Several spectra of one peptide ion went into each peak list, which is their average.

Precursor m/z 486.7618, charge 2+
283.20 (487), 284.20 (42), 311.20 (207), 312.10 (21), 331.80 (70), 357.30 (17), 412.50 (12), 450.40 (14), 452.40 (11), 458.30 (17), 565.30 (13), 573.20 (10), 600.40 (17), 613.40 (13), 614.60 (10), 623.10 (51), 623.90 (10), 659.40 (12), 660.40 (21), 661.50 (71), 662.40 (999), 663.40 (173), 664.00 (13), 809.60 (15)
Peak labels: 662.40 -> y5, 283.20 -> a2, 311.20 -> b2, 663.40 -> y5 isotope, 661.50 -> b5, 331.80 -> y5++
Candidates, best first:
1. YFPRPHR: good
Mods: none
Formula: C46H65N15O9
Monoisotopic mass: 971.5090 Da
Bonds covered: 2 of 6
Protein's organism: Schizosaccharomyces pombe

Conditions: The sample originates from Schizosaccharomyces pombe. The fragments were produced by CID. Fragment m/z values are accurate only to about 0.5.